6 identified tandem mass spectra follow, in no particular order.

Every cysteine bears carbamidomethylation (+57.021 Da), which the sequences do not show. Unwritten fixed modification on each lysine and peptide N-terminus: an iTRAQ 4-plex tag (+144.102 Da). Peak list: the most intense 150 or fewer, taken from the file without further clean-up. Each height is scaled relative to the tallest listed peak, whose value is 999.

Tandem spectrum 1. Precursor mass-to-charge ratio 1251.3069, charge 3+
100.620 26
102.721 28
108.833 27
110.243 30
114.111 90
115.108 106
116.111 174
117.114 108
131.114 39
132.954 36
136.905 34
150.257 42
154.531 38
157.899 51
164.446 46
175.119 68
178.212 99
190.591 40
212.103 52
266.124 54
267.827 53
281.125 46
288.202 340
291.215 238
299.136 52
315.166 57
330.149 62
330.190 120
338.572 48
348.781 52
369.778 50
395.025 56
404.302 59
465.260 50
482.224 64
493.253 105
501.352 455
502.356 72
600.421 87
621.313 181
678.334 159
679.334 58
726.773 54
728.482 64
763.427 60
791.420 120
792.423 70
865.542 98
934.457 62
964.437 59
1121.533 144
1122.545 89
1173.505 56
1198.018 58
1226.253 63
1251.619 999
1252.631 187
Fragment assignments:
- y1+ +K, 291.215
- y2+ +I, 404.302
- y3+ +P, 501.352
- y4+ +V, 600.421
- y5+ +Q, 728.482
- y6+ +H, 865.542
- b2+ +GQ, 330.190
- b3+ +Y, 493.253
- b4+ +Q, 621.313
- b5+ +G, 678.334
- b6+ +L, 791.420
- b9+ +SQD, 1121.533
- a3+, 465.260
- a6+, 763.427
- internal PN, 212.103
- internal HQ, 266.124
- internal PNS-H2O, 281.125
- internal PNS, 299.136
- internal NSL, 315.166
- tag reporter, 114.111
- tag reporter, 115.108
- tag reporter, 116.111
- tag reporter, 117.114
- y3+ M+1, 502.356
- b5+ M+1, 679.334
- b6+ M+1, 792.423
- b9+ M+1, 1122.545
Call: GQYQGLSQDPNSLSNLDQDLPNNMIHQVPIK (fairly high, 90%)
Modified residues: only the fixed ones
From protein: UDP-glucose:glycoprotein glucosyltransferase 1 (Uggt1, Q6P5E4)

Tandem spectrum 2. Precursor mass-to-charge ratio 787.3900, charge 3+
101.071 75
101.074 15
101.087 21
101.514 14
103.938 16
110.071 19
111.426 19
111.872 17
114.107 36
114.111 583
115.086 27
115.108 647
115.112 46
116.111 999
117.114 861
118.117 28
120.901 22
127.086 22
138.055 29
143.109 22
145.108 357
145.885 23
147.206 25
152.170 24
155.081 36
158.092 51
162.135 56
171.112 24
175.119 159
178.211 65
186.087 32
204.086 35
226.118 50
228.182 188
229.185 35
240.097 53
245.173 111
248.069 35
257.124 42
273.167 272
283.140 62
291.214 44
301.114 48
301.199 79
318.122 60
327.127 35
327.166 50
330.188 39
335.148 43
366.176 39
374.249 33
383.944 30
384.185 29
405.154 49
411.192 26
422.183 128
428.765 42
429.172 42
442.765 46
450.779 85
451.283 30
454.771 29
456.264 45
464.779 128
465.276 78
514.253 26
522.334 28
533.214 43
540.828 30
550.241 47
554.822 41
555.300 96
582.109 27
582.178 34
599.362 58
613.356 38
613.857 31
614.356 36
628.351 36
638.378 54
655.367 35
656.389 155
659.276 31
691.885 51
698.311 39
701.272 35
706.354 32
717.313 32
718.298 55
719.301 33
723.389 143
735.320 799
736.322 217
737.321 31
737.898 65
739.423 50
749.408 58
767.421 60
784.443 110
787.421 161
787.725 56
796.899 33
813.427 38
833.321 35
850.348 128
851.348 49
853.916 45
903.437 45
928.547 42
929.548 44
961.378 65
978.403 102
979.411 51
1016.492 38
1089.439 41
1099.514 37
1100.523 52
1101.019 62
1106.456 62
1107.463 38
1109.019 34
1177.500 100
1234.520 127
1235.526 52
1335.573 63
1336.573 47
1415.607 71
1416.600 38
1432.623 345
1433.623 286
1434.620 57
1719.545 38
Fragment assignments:
- y1+ +R, 175.119
- y2+ +C, 335.148
- y3+ +S, 422.183
- y4+ +Q, 550.241
- y6+ +GQ, 735.320
- y7+ +D, 850.348
- y8+ +Q, 978.403
- y9+ +Q, 1106.456
- y10+ +A, 1177.500
- y11+ +G, 1234.520
- y12+ +T, 1335.573
- y13+ +P, 1432.623
- y15++ +TK, 903.437
- b1+ +Q, 273.167
- b2+ +G, 330.188
- b4+ +PQ, 555.300
- b6+ +TK, 928.547
- b6++, 464.779
- b11++, 691.885
- b13++ +QD, 813.427
- y1-NH3+, 158.092
- y2-NH3+, 318.122
- y3-NH3+, 405.154
- y4-NH3+, 533.214
- y6-H2O+, 717.313
- y6-NH3+, 718.298
- y7-NH3+, 833.321
- y8-NH3+, 961.378
- y9-NH3+, 1089.439
- y12-H2O++, 659.276
- y13-NH3+, 1415.607
- b6-NH3++, 456.264
- b8-H2O++, 554.822
- a1+, 245.173
- internal GP-CO, 127.086
- internal GP, 155.081
- internal GQ, 186.087
- internal PQ, 226.118
- internal SC, 248.069
- internal QQ, 257.124
- internal GPQ, 283.140
- internal QDG, 301.114
- internal PQT, 327.166
- internal TK, 374.249
- internal GPQT, 384.185
- internal QQDG, 429.172
- internal PQTK, 599.362
- imm(Q), 101.071
- cleaved tag, 145.108
- tag reporter, 114.107
- tag reporter, 114.111
- tag reporter, 115.108
- tag reporter, 115.112
- tag reporter, 116.111
- tag reporter, 117.114
- tag reporter M+1, 118.117
- b6++ M+1, 465.276
- y6-NH3+ M+1, 719.301
- y6+ M+1, 736.322
- y6+ M+2, 737.321
- y7+ M+1, 851.348
- b6+ M+1, 929.548
- y8+ M+1, 979.411
- y9+ M+1, 1107.463
- y11+ M+1, 1235.526
- y12+ M+1, 1336.573
- y13-NH3+ M+1, 1416.600
- y13+ M+1, 1433.623
- y13+ M+2, 1434.620
Call: QGPQTKPTGAQQDGQQSCR (high, 99%)
Modified residues: only the fixed ones
From protein: Coiled coil domain containing 200 (Ccdc200, A0A1B0GSX1)

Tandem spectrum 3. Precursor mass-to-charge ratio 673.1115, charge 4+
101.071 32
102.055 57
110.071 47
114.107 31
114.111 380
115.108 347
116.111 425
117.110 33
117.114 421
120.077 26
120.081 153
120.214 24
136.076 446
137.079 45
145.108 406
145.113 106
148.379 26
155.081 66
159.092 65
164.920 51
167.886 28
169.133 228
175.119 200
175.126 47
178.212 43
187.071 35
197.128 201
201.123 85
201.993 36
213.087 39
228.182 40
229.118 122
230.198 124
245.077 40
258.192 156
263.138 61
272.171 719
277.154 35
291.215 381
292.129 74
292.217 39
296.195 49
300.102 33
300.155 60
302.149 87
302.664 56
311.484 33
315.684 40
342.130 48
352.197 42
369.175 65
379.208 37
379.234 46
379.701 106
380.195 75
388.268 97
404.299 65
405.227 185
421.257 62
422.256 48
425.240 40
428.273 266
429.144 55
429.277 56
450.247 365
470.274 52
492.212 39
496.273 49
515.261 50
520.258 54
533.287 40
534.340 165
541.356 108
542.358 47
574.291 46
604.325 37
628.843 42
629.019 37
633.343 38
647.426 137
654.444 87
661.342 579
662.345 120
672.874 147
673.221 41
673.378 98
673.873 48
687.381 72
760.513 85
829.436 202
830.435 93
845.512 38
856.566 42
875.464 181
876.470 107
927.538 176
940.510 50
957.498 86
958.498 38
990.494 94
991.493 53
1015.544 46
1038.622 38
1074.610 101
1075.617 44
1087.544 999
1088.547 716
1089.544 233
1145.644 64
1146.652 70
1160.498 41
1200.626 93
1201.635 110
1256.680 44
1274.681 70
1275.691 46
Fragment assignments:
- y1+ +K, 291.215
- y2+ +H, 428.273
- y3+ +L, 541.356
- y4+ +I, 654.444
- y7+ +GTD, 927.538
- y8+ +F, 1074.610
- y9+ +A, 1145.644
- y10+ +E, 1274.681
- y11++ +V, 687.381
- b2+ +AY, 379.208
- b3+ +A, 450.247
- b5+ +PG, 604.325
- b6+ +G, 661.342
- b8+ +PA, 829.436
- y10-H2O+, 1256.680
- y10-H2O++, 628.843
- a6+, 633.343
- internal PVV, 296.195
- internal VEA, 300.155
- internal PGGPA, 380.195
- internal PVVE, 425.240
- internal PVVEA, 496.273
- imm(Q), 101.071
- imm(E), 102.055
- imm(H), 110.071
- imm(F), 120.081
- imm(Y), 136.076
- cleaved tag, 145.108
- tag reporter, 114.107
- tag reporter, 114.111
- tag reporter, 115.108
- tag reporter, 116.111
- tag reporter, 117.110
- tag reporter, 117.114
- imm(Y) M+1, 137.079
- y1+ M+1, 292.217
- y2+ M+1, 429.277
- y3+ M+1, 542.358
- b6+ M+1, 662.345
- b8+ M+1, 830.435
- y8+ M+1, 1075.617
- y9+ M+1, 1146.652
- y10+ M+1, 1275.691
Call: AYAPGGPAYQPVVEAFGTDILHK (high, 99%)
Modified residues: only the fixed ones
From protein: Bifunctional coenzyme A synthase (Coasy, Q9DBL7)

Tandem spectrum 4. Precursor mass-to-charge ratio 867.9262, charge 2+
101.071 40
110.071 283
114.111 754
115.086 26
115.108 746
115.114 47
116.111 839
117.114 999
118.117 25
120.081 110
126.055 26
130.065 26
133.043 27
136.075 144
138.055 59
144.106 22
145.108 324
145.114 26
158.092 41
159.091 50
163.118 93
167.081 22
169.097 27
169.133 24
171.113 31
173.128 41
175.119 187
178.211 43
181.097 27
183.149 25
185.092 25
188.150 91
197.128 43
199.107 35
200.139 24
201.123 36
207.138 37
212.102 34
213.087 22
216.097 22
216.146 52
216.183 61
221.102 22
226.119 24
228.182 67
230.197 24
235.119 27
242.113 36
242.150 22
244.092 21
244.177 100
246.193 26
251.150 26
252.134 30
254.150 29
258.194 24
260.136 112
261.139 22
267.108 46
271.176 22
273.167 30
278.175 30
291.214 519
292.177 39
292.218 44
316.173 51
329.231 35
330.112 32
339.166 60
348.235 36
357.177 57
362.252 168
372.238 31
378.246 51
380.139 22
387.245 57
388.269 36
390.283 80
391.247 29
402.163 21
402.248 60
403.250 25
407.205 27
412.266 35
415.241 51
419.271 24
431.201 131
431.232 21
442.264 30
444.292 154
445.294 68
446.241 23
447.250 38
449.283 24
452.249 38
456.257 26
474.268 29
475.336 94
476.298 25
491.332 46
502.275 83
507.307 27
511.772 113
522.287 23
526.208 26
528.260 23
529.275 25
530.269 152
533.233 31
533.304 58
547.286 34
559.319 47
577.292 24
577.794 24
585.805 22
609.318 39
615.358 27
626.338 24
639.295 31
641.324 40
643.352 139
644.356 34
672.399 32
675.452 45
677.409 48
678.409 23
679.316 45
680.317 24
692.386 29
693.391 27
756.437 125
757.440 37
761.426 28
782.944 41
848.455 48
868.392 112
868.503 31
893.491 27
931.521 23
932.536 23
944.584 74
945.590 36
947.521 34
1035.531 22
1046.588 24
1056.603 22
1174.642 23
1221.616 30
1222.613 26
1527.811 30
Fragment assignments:
- y1+ +K, 291.214
- y2+ +V, 390.283
- y3+ +T, 491.332
- y4+ +W, 677.409
- b1+ +V, 244.177
- b2+ +F, 391.247
- b3+ +M, 522.287
- b4+ +S, 609.318
- y6-H2O++, 431.232
- a1+, 216.183
- imm(F), 120.081
- imm(C(cam)), 133.043
- imm(W), 159.091
- cleaved tag, 145.108
- tag reporter, 114.111
- tag reporter, 115.108
- tag reporter, 115.114
- tag reporter, 116.111
- tag reporter, 117.114
- tag reporter M+1, 118.117
- y1+ M+1, 292.218
- y4+ M+1, 678.409
Call: VFMSCSSDWTVK (high, 99%)
Modified residues: only the fixed ones
From protein: Dynein axonemal intermediate chain 1 (Dnai1, Q8C0M8)

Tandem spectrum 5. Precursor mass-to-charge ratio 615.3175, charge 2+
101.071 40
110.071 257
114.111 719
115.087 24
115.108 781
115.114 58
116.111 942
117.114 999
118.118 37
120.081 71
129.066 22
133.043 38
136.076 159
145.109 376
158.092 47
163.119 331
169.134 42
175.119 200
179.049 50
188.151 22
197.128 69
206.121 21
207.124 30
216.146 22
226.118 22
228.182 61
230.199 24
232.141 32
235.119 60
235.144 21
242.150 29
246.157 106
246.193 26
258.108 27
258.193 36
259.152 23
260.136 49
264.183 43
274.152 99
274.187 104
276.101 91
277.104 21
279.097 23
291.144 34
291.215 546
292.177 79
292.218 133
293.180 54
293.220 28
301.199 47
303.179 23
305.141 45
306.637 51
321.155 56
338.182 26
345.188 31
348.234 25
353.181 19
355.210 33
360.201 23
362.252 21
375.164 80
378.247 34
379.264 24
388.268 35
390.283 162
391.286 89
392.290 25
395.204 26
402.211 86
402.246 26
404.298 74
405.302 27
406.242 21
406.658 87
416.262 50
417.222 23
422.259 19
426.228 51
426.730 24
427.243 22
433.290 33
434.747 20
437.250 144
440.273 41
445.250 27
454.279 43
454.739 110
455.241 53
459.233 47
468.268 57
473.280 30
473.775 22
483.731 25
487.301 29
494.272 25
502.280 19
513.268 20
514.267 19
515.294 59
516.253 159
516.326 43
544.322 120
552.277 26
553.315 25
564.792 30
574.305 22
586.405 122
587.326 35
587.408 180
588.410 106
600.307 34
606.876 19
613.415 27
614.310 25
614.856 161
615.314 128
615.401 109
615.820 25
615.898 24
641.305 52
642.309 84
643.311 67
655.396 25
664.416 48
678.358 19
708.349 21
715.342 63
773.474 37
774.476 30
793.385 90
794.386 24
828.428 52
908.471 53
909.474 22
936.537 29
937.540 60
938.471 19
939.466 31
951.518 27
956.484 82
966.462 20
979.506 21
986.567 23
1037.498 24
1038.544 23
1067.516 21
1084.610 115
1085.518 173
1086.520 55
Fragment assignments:
- y1+ +R, 175.119
- y2+ +Y, 338.182
- y3+ +V, 437.250
- y4+ +D, 552.277
- y5+ +Y, 715.342
- y6+ +I, 828.428
- y7+ +Q, 956.484
- b1+ +E, 274.152
- b2+ +Q, 402.211
- b3+ +I, 515.294
- b4+ +Y, 678.358
- b5+ +D, 793.385
- y1-NH3+, 158.092
- y2-NH3+, 321.155
- y7-H2O+, 938.471
- y7-NH3+, 939.466
- b7-H2O+, 1037.498
- a1+, 246.157
- a3+, 487.301
- prec++, 615.314
- imm(Q), 101.071
- imm(Y), 136.076
- cleaved tag, 145.109
- tag reporter, 114.111
- tag reporter, 115.108
- tag reporter, 115.114
- tag reporter, 116.111
- tag reporter, 117.114
- tag reporter M+1, 118.118
- prec++ M+1, 615.820
- b5+ M+1, 794.386
Call: EQIYDVYR (high, 99%)
Modified residues: only the fixed ones

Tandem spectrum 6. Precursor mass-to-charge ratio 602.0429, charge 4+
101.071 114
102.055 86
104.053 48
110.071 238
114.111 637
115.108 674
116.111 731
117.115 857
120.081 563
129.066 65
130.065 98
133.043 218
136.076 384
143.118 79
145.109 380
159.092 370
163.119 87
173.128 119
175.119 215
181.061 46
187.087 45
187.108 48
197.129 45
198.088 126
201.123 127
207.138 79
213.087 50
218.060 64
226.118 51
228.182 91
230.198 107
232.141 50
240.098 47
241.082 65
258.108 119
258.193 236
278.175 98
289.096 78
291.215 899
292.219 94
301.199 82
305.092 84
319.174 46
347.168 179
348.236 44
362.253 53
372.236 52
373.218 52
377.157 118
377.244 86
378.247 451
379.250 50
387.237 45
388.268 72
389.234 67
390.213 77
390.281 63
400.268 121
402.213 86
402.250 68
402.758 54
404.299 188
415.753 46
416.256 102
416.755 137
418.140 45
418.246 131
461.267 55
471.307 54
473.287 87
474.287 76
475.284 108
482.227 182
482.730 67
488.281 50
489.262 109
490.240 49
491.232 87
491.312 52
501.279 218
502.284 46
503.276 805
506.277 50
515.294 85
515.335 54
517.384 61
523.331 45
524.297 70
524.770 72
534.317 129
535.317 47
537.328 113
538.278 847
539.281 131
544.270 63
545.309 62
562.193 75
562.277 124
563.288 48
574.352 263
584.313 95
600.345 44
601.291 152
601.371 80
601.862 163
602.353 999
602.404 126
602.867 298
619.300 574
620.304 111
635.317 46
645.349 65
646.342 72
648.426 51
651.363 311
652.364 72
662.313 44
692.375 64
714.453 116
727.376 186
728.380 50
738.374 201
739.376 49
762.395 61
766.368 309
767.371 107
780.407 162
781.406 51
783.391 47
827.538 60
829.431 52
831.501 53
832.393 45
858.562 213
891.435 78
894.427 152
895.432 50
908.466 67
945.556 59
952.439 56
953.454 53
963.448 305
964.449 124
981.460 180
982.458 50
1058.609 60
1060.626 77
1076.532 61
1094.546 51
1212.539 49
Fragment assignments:
- y1+ +K, 291.215
- y2+ +S, 378.247
- y3+ +C, 538.278
- y4+ +I, 651.363
- y5+ +E, 780.407
- y6+ +Q, 908.466
- y9+ +SGC, 1212.539
- b1+ +L, 258.193
- b4+ +CGS, 562.277
- b5+ +G, 619.300
- b6+ +F, 766.368
- b7+ +Q, 894.427
- b8+ +S, 981.460
- b9+ +I, 1094.546
- y5-H2O+, 762.395
- y6-NH3+, 891.435
- b4-H2O+, 544.270
- b8-H2O+, 963.448
- b9-H2O+, 1076.532
- a1+, 230.198
- a6+, 738.374
- internal CGS, 305.092
- internal CQE, 418.140
- imm(Q), 101.071
- imm(E), 102.055
- imm(F), 120.081
- imm(C(cam)), 133.043
- cleaved tag, 145.109
- tag reporter, 114.111
- tag reporter, 115.108
- tag reporter, 116.111
- tag reporter, 117.115
- y1+ M+1, 292.219
- y2+ M+1, 379.250
- y3+ M+1, 539.281
- b5+ M+1, 620.304
- y4+ M+1, 652.364
- a6+ M+1, 739.376
- b6+ M+1, 767.371
- y5+ M+1, 781.406
- b7+ M+1, 895.432
- b8-H2O+ M+1, 964.449
- b8+ M+1, 982.458
Call: LCGSGFQSIVSGCQEICSK (high, 99%)
Modified residues: only the fixed ones
From protein: 3-ketoacyl-CoA thiolase, mitochondrial (Acaa2, Q8BWT1)

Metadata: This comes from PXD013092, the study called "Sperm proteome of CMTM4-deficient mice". The sample comes from Mus musculus. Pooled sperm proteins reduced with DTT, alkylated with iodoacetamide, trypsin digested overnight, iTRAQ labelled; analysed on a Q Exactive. Sample conditions: material: sperm; itraq mix: Cmtm4 knockout and wild type. Peptides were produced with trypsin as the protease. MS used: Q Exactive.